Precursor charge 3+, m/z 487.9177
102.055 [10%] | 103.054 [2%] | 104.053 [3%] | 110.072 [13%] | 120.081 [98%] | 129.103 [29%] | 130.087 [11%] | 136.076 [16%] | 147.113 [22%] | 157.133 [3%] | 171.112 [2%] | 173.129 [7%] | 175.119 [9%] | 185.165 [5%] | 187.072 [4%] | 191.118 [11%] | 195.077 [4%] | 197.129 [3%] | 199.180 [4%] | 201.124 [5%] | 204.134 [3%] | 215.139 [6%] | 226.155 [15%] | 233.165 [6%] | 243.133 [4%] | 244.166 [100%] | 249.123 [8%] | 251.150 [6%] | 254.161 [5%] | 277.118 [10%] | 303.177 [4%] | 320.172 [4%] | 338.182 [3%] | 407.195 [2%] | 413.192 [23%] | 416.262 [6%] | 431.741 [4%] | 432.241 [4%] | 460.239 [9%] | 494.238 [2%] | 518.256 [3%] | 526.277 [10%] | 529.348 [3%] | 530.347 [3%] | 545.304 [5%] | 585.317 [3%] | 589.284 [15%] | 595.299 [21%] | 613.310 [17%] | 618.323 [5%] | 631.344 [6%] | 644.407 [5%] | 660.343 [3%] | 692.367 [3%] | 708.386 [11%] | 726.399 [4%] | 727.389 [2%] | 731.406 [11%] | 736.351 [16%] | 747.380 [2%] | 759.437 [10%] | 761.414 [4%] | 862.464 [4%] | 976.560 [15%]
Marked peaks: 102.055 imm. E; 110.072 imm. H; 120.081 imm. F; 129.103 y1-H2O; 130.087 y1-NH3; 147.113 y1; 173.129 int. LS-CO; 201.124 int. LS; 226.155 y2-H2O; 244.166 y2; 249.123 int. FE-CO; 251.150 int. HL; 277.118 int. FE; 320.172 int. HLS-H2O; 338.182 int. HLS; 413.192 b3; 460.239 y4; 526.277 b4; 585.317 a5; 589.284 y5; 595.299 b5-H2O; 613.310 b5; 708.386 b6-H2O; 726.399 b6; 736.351 y6
Peptide call: FQHLSIFETDPK
Assignment confidence: very strong, 99%
Mods: none | Elemental formula: C68H100N16O20 | Theoretical neutral mass: 1460.7300 Da | Error: +0.9 ppm | Explained intensity: 70% | Bond coverage: 8 of 11 | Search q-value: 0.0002 | Source protein: Spermidine synthase, putative (Tb09.v1.0380, Q38EH6) | Protein positions: 39-50 | Species: Trypanosoma brucei

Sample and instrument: Source species: Trypanosoma brucei. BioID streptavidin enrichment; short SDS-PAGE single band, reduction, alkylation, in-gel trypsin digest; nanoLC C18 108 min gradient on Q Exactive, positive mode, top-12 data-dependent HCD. Conditions of this sample: material: cells; time: bloodstream form. Digestion of the proteins employed trypsin. Source instrument: Q Exactive. Fragments with a clear isotope pattern were recalculated as singly charged ions.